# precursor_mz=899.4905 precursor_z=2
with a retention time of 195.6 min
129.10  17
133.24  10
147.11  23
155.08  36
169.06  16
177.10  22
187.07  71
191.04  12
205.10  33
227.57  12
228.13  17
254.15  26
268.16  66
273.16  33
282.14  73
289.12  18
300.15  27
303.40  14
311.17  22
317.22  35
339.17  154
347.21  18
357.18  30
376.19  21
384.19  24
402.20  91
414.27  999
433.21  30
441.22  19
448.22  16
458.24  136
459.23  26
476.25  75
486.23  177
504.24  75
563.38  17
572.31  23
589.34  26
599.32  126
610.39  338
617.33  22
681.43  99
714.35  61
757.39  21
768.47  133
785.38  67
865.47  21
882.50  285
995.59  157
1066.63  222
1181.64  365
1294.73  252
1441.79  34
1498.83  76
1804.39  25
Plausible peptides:
  EGLGFLDALNSAPVPGIK (confidence 99%)
Elemental formula: C82H132N20O25
Explained intensity: 89%
Bonds covered: 14 of 17
Measured neutral mass: 1796.966 Da
Order taken from the database: E1-G2, P13-V14, G16-I17
Peak assignments: y1-H2O 129.10, y1 147.11, PG internal 155.08, b2-H2O 169.06, GF-CO internal 177.10, b2 187.07, GF internal 205.10, LN internal 228.13, VPG internal 254.15, APV internal 268.16, b3-H2O 282.14, b3 300.15, y3 317.22, b4-H2O 339.17, b4 357.18, FLD internal 376.19, y4 414.27, GFLD internal 433.21, a5 476.25, b5-H2O 486.23, b5 504.24, a6 589.34, b6-H2O 599.32, y6 610.39, b6 617.33, y7 681.43, b7-H2O 714.35, y8 768.47, b8-H2O 785.38, y9-NH3 865.47, y9 882.50, y10 995.59, y11 1066.63, y12 1181.64, y13 1294.73, y14 1441.79, y15 1498.83

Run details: This sample is of Homo sapiens origin. Sample details: strain: K562; treatment: none (nuclear proteome); extract: nuclear extract, FASP digest; method: label-free, SAX fractionation; fraction: SAX pH 4. Fragmentation was carried out by HCD.